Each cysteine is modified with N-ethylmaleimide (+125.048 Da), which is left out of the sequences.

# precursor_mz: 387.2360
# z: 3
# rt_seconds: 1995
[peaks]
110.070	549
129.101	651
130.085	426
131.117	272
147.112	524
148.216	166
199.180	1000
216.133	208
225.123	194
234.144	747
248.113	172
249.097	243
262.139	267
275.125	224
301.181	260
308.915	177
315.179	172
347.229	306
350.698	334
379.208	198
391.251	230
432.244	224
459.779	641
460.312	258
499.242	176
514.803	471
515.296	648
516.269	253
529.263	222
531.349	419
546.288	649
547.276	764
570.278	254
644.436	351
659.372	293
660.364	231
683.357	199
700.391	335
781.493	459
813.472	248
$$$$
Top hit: LQHHLALLSK [0.99]
Modified residues: none
Elemental formula: C53H90N16O13
Matched intensity: 64%
Measured neutral mass: 1158.686 Da
Peak annotations: 234.144 is y2; 129.101 is y1-H2O; 515.296 is y9-NH3 2+; 459.779 is y8 2+; 110.070 is immonium H; 147.112 is y1; 514.803 is y9-H2O 2+; 781.493 is y7; 130.085 is y1-NH3; 531.349 is y5; 644.436 is y6; 700.391 is b6; 350.698 is b6 2+; 347.229 is y3; 460.312 is y4; 516.269 is b4; 813.472 is b7; 391.251 is y7 2+; 275.125 is int HH; 216.133 is y2-H2O; 683.357 is b6-NH3; 379.208 is b3; 225.123 is b2-NH3; 499.242 is b4-NH3; 315.179 is b5 2+

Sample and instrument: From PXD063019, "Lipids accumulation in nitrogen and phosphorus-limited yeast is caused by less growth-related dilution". The study's record names Yarrowia lipolytica and Rhodotorula toruloides. Conditions of this sample: strain: IFO0880; material: cells; method: label-free data-dependent acquisition, Orbitrap Fusion Lumos. Proteins were digested with trypsin. Fragmented by HCD.